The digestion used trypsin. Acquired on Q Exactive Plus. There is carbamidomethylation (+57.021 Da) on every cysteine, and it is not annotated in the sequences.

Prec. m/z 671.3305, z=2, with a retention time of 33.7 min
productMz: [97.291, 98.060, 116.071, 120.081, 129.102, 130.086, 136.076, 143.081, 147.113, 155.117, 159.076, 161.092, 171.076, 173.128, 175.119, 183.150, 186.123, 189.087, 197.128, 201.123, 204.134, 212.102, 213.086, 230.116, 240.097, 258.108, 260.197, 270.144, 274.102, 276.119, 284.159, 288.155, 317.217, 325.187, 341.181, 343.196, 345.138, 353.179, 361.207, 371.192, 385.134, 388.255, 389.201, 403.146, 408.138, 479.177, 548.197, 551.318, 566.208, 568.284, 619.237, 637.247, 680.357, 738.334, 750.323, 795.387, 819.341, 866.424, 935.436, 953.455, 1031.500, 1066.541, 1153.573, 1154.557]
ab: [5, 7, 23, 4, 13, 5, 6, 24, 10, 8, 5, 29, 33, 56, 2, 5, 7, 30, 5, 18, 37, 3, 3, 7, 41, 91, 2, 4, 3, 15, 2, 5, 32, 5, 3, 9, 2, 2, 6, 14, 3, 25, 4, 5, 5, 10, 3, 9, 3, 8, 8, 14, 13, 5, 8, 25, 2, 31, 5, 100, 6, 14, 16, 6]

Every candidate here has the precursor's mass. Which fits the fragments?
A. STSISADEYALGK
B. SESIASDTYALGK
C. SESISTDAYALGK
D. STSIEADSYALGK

Candidate A: STSISADEYALGK. The counts of b and y ions that match are 14 for A, 5 for B, 5 for C and 11 for D.

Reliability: confident
Peak identities: 129.102 y1-18, 130.086 y1-17, 136.076 imm. Y, 147.113 y1, 159.076 internal-SA, 161.092 a2, 171.076 b2-18, 173.128 internal-SI-28, 186.123 y2-18, 189.087 b2, 201.123 internal-SI, 204.134 y2, 258.108 b3-18, 270.144 internal-SIS-18, 274.102 internal-SAD, 276.119 b3, 288.155 internal-SIS, 317.217 y3, 361.207 a4, 371.192 b4-18, 388.255 y4, 389.201 b4, 403.146 internal-SADE, 408.138 internal-DEY, 479.177 internal-ADEY, 551.318 y5, 568.284 y11-18(2+), 680.357 y6, 795.387 y7, 866.424 y8, 953.455 y9, 1066.541 y10, 1153.573 y11